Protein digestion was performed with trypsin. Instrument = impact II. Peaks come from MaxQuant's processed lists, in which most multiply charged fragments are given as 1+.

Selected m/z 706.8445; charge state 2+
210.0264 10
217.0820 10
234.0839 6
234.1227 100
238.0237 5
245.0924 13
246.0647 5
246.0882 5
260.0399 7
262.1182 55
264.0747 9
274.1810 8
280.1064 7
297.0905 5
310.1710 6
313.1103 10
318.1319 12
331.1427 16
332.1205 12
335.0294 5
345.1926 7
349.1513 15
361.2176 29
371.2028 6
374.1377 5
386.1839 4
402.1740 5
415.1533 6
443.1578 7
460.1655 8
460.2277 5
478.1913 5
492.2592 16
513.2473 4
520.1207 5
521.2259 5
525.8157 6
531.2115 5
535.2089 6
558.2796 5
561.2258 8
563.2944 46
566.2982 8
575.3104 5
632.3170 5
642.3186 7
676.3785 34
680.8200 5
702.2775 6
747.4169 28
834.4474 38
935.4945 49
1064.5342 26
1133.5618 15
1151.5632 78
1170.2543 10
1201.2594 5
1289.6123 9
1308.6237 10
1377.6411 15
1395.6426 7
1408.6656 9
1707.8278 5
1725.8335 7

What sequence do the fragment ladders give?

Neutral precursor mass: 1411.674 Da, from m/z 706.8445 at charge 2+.

y series, read from the C-terminus, starting from water plus a proton (19.018):
y(n) 361.2176: +342.1998 = maybe R + W; order not shown
y(n) 492.2592: +131.0416 = M
y(n) 563.2944: +71.0352 = A
y(n) 676.3785: +113.0841 = L/I
y(n) 747.4169: +71.0384 = A
y(n) 834.4474: +87.0305 = S
y(n) 935.4945: +101.0471 = T
y(n) 1064.5342: +129.0397 = E
y(n) 1151.5632: +87.0290 = S
Remaining mass between the last y ion and MH+: 261.12 = maybe F + N; order not shown

The b ladder begins at 1.007 (a proton) and is read from the N-terminus:
b2 262.1182: +261.1109 = maybe F + N; order not shown
b3 349.1513: +87.0331 = S
b4 478.1913: +129.0400 = E

From these steps alone: [261.1109]SETSALAM[342.1998]. L is written for L/I.

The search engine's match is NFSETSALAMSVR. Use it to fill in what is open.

Gap 261.1109 -> NF (261.111)
Gap 342.1998 -> SVR (342.202)
Its calculated mass is 1411.677 Da, and the precursor gives 1411.674.

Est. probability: 99%
What each peak is: y3+ at 361.2176, y4+ at 492.2592, y5+ at 563.2944, y6+ at 676.3785, y7+ at 747.4169, y8+ at 834.4474, y9+ at 935.4945, y10+ at 1064.5342, y11+ at 1151.5632, b2+ at 262.1182, b3+ at 349.1513, b4+ at 478.1913, y11-H2O+ at 1133.5618, b2-NH3+ at 245.0924, b3-H2O+ at 331.1427, b3-NH3+ at 332.1205, b5-H2O+ at 561.2258, a2+ at 234.1227, internal SE at 217.0820